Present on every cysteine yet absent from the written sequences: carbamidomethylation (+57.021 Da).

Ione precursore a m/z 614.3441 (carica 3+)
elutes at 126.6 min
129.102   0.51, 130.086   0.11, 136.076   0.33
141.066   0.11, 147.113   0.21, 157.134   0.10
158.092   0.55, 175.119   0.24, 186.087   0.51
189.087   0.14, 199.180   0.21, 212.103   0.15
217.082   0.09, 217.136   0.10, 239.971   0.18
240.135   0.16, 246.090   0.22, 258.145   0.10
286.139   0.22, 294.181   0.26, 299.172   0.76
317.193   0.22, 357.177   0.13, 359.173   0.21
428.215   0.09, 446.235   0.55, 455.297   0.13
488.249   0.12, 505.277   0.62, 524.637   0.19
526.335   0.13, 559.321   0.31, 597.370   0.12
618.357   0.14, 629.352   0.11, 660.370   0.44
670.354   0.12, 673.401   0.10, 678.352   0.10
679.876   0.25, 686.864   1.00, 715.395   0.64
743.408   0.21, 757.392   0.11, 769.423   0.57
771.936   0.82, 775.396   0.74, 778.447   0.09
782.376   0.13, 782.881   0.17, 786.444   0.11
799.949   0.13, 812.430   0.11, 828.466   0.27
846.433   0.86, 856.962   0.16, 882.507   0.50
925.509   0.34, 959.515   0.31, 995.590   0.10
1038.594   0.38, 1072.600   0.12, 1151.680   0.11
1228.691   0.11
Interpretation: DGLAAGKGVIIADTIEAAR
Probability: 99%
Also possible: n/a
Calculated mass: 1840.0054 Da; Cleavages seen: 14 of 18; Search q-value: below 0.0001; Protein: Phosphoribosylamine--glycine ligase (purD, P65895); Position in protein: 146-164; Taxon: Staphylococcus aureus; Neutral mass: 1840.010 Da; Residues the ladder does not order: D1-L3, G6-K7
Annotation: {"846.433": "y8", "775.396": "y7", "769.423": "b9", "446.235": "y4", "158.092": "y1-NH3", "882.507": "b10", "660.370": "y6", "559.321": "y5", "959.515": "y9", "175.119": "y1", "317.193": "y3", "286.139": "b3", "357.177": "b4", "670.354": "b8", "1072.600": "y10", "757.392": "y7-H2O", "1228.691": "y12", "995.590": "b11", "258.145": "a3", "778.447": "y16++", "428.215": "b5"}

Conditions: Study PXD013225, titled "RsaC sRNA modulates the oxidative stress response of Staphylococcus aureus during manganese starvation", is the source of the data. The sample analysed here came from Staphylococcus aureus. The sample: material: cytoplasmic proteins; method: label-free nanoLC-MS/MS. The peptides result from digestion with trypsin.